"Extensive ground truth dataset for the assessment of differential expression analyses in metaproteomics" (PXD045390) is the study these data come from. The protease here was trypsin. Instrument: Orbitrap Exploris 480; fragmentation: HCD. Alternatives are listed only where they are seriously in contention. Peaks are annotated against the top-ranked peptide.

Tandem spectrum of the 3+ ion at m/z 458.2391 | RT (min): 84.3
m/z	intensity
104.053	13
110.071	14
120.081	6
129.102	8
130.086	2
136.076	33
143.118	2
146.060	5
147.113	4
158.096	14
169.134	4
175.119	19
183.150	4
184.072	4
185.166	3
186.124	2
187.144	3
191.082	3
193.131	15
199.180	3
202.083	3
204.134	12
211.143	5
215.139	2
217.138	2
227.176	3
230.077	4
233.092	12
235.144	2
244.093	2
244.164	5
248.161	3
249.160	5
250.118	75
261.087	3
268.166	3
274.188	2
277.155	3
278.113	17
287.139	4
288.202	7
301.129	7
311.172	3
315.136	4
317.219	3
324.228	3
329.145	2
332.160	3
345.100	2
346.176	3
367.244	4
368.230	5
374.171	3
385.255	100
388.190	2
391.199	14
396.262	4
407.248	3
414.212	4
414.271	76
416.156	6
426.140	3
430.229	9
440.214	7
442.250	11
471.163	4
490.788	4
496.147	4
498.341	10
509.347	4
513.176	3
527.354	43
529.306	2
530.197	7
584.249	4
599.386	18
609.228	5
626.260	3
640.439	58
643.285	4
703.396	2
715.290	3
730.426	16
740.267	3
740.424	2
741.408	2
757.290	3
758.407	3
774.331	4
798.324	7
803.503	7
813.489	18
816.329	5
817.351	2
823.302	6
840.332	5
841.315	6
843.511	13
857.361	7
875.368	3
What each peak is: [(175.119, "y(1)+"), (288.202, "y(2)+"), (385.255, "y(3)+"), (193.131, "y(3)++"), (498.341, "y(4)+"), (599.386, "y(5)+"), (730.426, "y(6)+"), (843.511, "y(7)+"), (490.788, "y(8)++"), (230.077, "b(2)+"), (530.197, "b(4)+"), (643.285, "b(5)+"), (875.368, "b(7)+"), (367.244, "y(3)-H2O+"), (368.230, "y(3)-NH3+"), (513.176, "b(4)-NH3+"), (626.260, "b(5)-NH3+"), (757.290, "b(6)-NH3+"), (857.361, "b(7)-H2O+"), (202.083, "a(2)+"), (324.228, "internal LPL"), (346.176, "internal IMT"), (414.212, "internal YHI"), (416.156, "internal DYH"), (104.053, "Imm-M"), (110.071, "Imm-H"), (136.076, "Imm-Y")]
Proposed sequence: NDYHIMTLPLR 0.99
Molecular formula: C61H97N17O17S; Mass error: -1.0 ppm; Explained intensity: 36%; Precursor neutral mass: 1371.695 Da; Residues whose order the peaks leave open: N1-D2